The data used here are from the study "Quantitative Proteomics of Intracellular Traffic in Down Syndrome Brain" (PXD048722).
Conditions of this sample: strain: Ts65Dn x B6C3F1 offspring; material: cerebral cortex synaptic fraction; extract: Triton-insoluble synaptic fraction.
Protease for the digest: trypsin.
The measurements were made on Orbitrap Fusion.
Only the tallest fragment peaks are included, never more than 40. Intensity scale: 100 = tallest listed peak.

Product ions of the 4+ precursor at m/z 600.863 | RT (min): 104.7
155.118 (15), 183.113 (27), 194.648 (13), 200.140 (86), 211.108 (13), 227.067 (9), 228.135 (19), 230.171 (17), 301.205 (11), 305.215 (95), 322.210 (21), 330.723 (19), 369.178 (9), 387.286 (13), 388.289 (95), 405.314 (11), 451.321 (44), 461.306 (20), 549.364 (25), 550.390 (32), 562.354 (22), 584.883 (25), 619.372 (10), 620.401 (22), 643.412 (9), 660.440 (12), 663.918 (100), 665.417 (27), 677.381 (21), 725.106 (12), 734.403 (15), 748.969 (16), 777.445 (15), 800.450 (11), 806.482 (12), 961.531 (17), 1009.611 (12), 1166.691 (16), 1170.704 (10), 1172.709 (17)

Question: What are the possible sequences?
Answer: NLK(+304.21)EDGISAAK(+304.21)DVK(+304.21)
Match probability: 99%

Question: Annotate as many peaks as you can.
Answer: [(200.14, "a2"), (211.11, "b2-NH3"), (228.14, "b2"), (305.22, "intact tag"), (322.21, "b3-NH3²⁺"), (330.72, "b3²⁺"), (451.32, "y1"), (549.36, "y4²⁺"), (550.39, "y2"), (562.35, "internal K(+304.21)E"), (584.88, "y5²⁺"), (619.37, "internal AK(+304.21)D"), (620.40, "y6²⁺"), (643.41, "b3-NH3"), (660.44, "b3"), (663.92, "y7²⁺"), (665.42, "y3"), (677.38, "internal K(+304.21)ED"), (725.11, "y12³⁺"), (734.40, "internal K(+304.21)EDG"), (748.97, "y9²⁺"), (806.48, "y10²⁺"), (961.53, "b6")]

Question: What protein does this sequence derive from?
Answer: Guanine nucleotide-binding protein G(o) subunit alpha (Gnao1, P18872), residues 22 to 35.

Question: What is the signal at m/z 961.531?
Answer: At m/z 961.531: b6, corresponding to the first 6 residues (NLKEDG), charge 1+.